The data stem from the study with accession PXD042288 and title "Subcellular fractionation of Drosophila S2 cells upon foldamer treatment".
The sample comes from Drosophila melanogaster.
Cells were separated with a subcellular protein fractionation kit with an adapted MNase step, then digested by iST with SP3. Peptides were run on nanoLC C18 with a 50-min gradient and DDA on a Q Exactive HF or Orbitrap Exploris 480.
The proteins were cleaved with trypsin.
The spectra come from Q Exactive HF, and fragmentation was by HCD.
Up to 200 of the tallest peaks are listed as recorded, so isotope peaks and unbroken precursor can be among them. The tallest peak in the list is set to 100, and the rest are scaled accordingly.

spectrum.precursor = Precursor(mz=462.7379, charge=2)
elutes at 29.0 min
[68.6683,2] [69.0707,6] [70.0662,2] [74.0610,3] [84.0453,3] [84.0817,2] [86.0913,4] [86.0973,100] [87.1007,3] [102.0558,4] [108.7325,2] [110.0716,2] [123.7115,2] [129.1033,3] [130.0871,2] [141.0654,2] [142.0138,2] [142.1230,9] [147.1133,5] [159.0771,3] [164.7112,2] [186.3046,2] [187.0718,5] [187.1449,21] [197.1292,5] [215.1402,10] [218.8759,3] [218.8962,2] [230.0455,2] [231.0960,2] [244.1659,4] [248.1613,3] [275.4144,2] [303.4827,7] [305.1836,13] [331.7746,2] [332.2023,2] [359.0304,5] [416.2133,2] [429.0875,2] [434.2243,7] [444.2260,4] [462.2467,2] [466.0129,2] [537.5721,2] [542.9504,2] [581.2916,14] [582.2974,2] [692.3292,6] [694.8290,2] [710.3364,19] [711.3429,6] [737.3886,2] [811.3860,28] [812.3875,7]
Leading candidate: ITEFEGTK - firm
Mods: none
Elemental formula: C41H65N9O15
Calculated mass: 923.4600 Da
Mass error: +1.3 ppm
Matched intensity: 78%
Backbone bonds with an ion: 7 of 7
Protein: Adipose-secreted signaling protein (Dmel\CG6983, Q9VSK4)
Location: 90-97
Species: Drosophila melanogaster
Observed mass: 923.461 Da
Peak annotations: 74.06 (T immonium) | 84.05 (E-H2O immonium) | 84.08 (K-NH3 immonium) | 86.10 (L/I immonium) | 87.10 (L/I immonium iso1) | 102.06 (E immonium) | 129.10 (y(1)-H2O) | 130.09 (y(1)-NH3) | 141.07 (int. GT-H2O) | 147.11 (y(1)) | 159.08 (int. GT) | 187.07 (int. EG) | 187.14 (a(2)) | 197.13 (b(2)-H2O) | 215.14 (b(2)) | 231.10 (int. TE) | 248.16 (y(2)) | 305.18 (y(3)) | 416.21 (y(4)-H2O) | 434.22 (y(4)) | 581.29 (y(5)) | 582.30 (y(5) iso1) | 692.33 (y(6)-H2O) | 710.34 (y(6)) | 711.34 (y(6) iso1) | 811.39 (y(7)) | 812.39 (y(7) iso1)